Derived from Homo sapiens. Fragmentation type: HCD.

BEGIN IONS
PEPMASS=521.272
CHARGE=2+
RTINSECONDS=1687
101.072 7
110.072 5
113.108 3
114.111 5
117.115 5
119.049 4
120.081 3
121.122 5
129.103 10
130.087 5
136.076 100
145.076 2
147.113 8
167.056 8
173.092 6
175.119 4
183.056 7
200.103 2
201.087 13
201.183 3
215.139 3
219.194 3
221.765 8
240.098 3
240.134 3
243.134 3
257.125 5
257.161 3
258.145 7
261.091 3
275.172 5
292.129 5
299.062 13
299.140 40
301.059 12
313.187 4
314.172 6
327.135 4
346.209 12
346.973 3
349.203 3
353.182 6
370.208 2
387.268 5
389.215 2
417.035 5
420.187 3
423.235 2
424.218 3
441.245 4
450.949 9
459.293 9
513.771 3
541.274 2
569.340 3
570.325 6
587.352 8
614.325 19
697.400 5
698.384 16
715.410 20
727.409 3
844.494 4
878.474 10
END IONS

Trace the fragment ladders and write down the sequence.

The neutral mass of the precursor (m/z 521.272, 2+) is 1040.529 Da.

Series: y; read from: C-terminus; start: water plus a proton (19.018):
y1 147.113: +128.095 = K
y2 275.172: +128.059 = Q
y3 346.209: +71.037 = A
y4 459.293: +113.084 = L/I
y5 587.352: +128.059 = Q
y6 715.410: +128.058 = Q
y7 878.474: +163.064 = Y
Beyond the last y ion, up to the whole peptide (MH+): 163.06 = Y

Peptide match YYQQLAQK; calc. mass 1040.529 Da. The steps do not tell L from I, so the letters chosen there are not shown by the ladders.

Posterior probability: 0.99
Matched peaks:
  147.11 y1
  275.17 y2
  346.21 y3
  459.29 y4
  587.35 y5
  715.41 y6
  878.47 y7
  327.14 b2
  129.10 y1-18
  130.09 y1-17
  257.16 y2-18
  258.15 y2-17
  570.33 y5-17
  698.38 y6-17
  299.14 a2
  200.10 internal-AQ
  257.13 internal-QQ
  292.13 internal-YQ
  313.19 internal-QLA
  370.21 internal-QQL
  420.19 internal-YQQ
  441.25 internal-QQLA
  101.07 imm Q
  136.08 imm Y